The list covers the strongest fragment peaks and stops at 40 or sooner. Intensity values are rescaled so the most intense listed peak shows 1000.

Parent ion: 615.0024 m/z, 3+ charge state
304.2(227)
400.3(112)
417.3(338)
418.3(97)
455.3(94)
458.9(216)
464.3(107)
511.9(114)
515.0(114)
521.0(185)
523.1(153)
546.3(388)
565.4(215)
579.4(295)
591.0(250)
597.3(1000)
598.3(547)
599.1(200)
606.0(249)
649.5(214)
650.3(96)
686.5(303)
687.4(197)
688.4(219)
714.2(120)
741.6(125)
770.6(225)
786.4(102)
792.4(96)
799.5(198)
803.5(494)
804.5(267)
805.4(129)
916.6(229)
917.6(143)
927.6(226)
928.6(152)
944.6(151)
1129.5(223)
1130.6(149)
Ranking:
- IFTPNLLQIS[+27.9949]AAELER - good, 90%
PTMs: formylation on S10 | Monoisotopic mass: 1841.9887 Da | Matched intensity: 60% | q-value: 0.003 | Source protein: SWI/SNF chromatin-remodeling complex subunit SNF5 (SNF5, P18480) | Protein positions: 647-662 | Measured neutral mass: 1841.985 Da | Order not shown by the fragments: I1-T3, P4-L6, E15-R16
Peak identities:
304.2(227) [y2]
400.3(112) [y3-NH3 or b7²⁺]
417.3(338) [y3]
418.3(97) [y3 isotope]
455.3(94) [b8-H2O²⁺]
458.9(216) [y8²⁺]
464.3(107) [b8²⁺]
511.9(114) [b9-H2O²⁺]
515.0(114) [unknown]
521.0(185) [b9²⁺]
523.1(153) [y9²⁺]
546.3(388) [y4]
565.4(215) [unknown]
579.4(295) [y10²⁺]
591.0(250) [unknown]
597.3(1000) [unknown]
598.3(547) [unknown]
599.1(200) [unknown]
606.0(249) [unknown]
649.5(214) [b12²⁺]
650.3(96) [unknown]
686.5(303) [b6]
687.4(197) [unknown]
688.4(219) [y6]
714.2(120) [b13²⁺]
741.6(125) [y13²⁺]
770.6(225) [b14²⁺]
786.4(102) [y7-NH3]
792.4(96) [unknown]
799.5(198) [b7]
803.5(494) [y7]
804.5(267) [y7 isotope]
805.4(129) [unknown]
916.6(229) [y8]
917.6(143) [y8 isotope]
927.6(226) [b8]
928.6(152) [b8 isotope]
944.6(151) [unknown]
1129.5(223) [unknown]
1130.6(149) [unknown]

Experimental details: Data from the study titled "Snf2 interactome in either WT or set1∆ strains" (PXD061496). The origin of the sample is Saccharomyces cerevisiae. The sample: material: Snf2-GFP affinity purification; extract: GFP nanobody pull-down, in-gel trypsin digest. Digestion was done with trypsin. Instrument for these spectra: Orbitrap Fusion. The fragment scans are low resolution (about ±0.5 m/z).